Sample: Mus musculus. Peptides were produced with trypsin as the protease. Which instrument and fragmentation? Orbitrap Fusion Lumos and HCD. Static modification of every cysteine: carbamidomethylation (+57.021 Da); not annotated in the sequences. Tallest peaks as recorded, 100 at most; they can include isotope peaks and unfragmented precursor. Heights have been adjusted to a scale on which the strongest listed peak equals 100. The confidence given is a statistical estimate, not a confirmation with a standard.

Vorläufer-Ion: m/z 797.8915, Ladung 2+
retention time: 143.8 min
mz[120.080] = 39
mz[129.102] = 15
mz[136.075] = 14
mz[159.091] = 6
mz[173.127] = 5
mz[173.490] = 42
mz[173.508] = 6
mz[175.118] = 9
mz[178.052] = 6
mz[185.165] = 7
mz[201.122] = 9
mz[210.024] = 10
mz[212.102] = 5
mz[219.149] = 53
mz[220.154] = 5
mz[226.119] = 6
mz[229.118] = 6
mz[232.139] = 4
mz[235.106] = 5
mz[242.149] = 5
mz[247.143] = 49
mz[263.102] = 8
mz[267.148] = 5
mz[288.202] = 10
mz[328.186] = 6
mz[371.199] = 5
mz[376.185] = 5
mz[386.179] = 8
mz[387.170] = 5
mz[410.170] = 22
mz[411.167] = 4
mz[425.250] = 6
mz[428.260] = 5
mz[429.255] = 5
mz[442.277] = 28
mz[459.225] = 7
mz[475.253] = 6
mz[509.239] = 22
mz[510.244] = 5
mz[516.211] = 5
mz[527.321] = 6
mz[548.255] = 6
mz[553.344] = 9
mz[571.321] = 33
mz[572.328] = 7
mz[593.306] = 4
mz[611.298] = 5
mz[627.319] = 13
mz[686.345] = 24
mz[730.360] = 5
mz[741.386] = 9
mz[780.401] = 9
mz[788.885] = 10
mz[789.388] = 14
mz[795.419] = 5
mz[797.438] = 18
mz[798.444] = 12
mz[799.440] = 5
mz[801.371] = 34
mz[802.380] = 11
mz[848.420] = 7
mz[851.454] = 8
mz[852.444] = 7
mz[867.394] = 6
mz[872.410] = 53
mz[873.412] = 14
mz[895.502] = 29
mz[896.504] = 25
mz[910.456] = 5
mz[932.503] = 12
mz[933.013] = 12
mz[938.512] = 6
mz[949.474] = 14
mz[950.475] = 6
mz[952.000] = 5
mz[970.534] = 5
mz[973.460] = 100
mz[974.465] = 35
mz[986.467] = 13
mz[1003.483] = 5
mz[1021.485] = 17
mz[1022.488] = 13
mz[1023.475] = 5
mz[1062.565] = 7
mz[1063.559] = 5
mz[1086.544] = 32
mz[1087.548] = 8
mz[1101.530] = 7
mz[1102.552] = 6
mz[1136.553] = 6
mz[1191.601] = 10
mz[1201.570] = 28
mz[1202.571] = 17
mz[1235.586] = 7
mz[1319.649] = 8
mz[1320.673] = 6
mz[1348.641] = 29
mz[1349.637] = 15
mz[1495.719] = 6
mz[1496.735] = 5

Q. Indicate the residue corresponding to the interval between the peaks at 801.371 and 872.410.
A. Measured gap 71.039 versus residue mass 71.037: a match to alanine (A).

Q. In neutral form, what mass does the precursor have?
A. Computed: 1593.768 Da. Method: (m/z − 1.00728) × 2.

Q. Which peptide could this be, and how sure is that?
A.
- VFFDITADDEPLGR (0.99)

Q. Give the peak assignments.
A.
y1: 175.118
y2: 232.139
y4: 442.277
y5: 571.321
y6: 686.345
y7: 801.371
y8: 872.410
y9: 973.460
y10: 1086.544
y11: 1201.570
y12: 1348.641
y13: 1495.719
b2: 247.143
b4: 509.239
y4-NH3: 425.250
a2: 219.149
parent-H2O++: 788.885
int(DI-CO): 201.122
int(DI): 229.118
int(FD-CO): 235.106
int(FD): 263.102
int(FDI): 376.185
int(FFD): 410.170
imm(F): 120.080
a2 13C: 220.154
b4 13C: 510.244
y5 13C: 572.328
parent-H2O++ 13C: 789.388
y7 13C: 802.380
y8 13C: 873.412
y9 13C: 974.465
y10 13C: 1087.548
y11 13C: 1202.571
y12 13C: 1349.637
y13 13C: 1496.735

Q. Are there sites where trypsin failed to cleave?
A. No.

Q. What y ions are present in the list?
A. y1, y2, y4, y5, y6, y7, y8, y9, y10, y11, y12 and y13.